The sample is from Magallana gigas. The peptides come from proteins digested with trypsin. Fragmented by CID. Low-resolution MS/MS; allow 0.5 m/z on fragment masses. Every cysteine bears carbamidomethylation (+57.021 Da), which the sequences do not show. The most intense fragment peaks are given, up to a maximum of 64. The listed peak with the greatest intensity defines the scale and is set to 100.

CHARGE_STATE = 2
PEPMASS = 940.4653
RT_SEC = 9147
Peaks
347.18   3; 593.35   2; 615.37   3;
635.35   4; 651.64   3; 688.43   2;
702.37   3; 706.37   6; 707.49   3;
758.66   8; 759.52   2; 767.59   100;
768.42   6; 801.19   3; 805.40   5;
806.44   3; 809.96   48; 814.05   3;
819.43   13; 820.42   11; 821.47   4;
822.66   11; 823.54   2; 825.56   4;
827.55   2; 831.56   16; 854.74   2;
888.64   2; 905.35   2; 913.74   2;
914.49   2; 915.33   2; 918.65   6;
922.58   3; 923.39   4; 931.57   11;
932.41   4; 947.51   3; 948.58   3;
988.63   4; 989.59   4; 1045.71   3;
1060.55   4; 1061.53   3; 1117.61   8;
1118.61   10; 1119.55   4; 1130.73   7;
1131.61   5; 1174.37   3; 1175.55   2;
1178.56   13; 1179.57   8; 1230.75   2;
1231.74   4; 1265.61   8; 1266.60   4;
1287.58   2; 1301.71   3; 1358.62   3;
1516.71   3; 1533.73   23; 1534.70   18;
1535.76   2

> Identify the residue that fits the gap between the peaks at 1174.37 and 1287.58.
The match is leucine or isoleucine (L/I): gap 113.21, residue mass 113.08.

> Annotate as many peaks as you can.
y5: 593.35
y6: 706.37
y7: 805.40
y10: 1178.56
y11: 1265.61
y14: 1533.73
y14++: 767.59
y15++: 831.56
b7: 702.37
b11: 1174.37
b12: 1287.58
y15-H2O++: 822.66
precursor-H2O++: 931.57
y6 isotope: 707.49
y7 isotope: 806.44
b11 isotope: 1175.55
y10 isotope: 1179.57
y11 isotope: 1266.60
y14 isotope: 1534.70

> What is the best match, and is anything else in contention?
SMQPGNSPYIVLMDSLK [confident]

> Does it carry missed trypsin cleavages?
Missed cleavages: none.

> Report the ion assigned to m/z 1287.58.
m/z 1287.58 is b12: the first 12 residues (SMQPGNSPYIVL), charge 1+.

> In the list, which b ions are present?
b7, b11 and b12.